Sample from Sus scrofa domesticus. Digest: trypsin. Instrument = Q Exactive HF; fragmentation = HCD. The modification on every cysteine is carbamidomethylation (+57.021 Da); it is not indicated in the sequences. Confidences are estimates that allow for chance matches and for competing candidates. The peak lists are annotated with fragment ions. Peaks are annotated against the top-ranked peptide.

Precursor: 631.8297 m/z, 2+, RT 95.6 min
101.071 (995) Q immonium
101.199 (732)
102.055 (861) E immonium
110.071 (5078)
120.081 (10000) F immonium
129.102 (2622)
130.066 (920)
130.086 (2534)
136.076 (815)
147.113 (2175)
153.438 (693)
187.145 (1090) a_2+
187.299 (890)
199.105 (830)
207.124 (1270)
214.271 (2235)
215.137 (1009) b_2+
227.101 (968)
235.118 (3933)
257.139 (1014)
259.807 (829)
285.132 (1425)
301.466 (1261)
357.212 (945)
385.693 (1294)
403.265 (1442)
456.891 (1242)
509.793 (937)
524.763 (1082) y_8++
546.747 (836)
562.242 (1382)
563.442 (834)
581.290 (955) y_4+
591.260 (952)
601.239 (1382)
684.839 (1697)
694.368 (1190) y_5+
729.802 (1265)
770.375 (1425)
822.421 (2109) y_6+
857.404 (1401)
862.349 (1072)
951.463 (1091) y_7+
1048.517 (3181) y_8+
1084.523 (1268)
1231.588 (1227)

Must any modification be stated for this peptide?
None to report.

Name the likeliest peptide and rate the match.
#1 LTPEQLQFMR [confident]

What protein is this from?
Cytochrome c oxidase assembly factor 3 (LOC100518575, A0A4X1TYI7), residues 30 to 39 (shared; other genes: 1).

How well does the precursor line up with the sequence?
Calculation gives m/z 631.8317, hence an error of -3.2 ppm.

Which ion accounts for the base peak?
For m/z 120.081, the assignment is F immonium: the immonium ion of phenylalanine.

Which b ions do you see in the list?
b2.